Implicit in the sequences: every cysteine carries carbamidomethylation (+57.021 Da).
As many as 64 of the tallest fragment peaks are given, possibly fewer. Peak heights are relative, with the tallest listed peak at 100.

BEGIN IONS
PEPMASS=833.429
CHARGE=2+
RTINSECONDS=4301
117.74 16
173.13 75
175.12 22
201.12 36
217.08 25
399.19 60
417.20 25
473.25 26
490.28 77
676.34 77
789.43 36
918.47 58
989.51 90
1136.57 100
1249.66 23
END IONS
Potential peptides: {"SISEIFAELGEPAFR": "99%"}
PTMs: none
Calculated mass: 1664.8410 Da
Matched intensity: 98%
Bond coverage: 9 of 14
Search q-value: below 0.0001
Protein match: Shikimate kinase (aroK, B8H331)
Protein positions: 73-87
Taxon: Caulobacter vibrioides
Measured neutral mass: 1664.843 Da
Peak identities: y10 at 1136.57; y9 at 989.51; y4 at 490.28; y6 at 676.34; a2 at 173.13; b4-18 at 399.19; y8 at 918.47; b2 at 201.12; y7 at 789.43; y4-17 at 473.25; b4 at 417.20; internal-SE at 217.08; y11 at 1249.66; y1 at 175.12

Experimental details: Source organism: Caulobacter vibrioides. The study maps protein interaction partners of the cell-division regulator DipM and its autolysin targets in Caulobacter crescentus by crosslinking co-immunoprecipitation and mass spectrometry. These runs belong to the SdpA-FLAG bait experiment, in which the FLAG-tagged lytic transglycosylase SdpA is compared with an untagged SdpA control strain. Conditions of this sample: strain: NA1000 derivative; material: cells; extract: anti-FLAG co-immunoprecipitation after formaldehyde crosslinking. The enzyme used for digestion was trypsin. Fragmentation was carried out by HCD, with Q Exactive Plus as the instrument.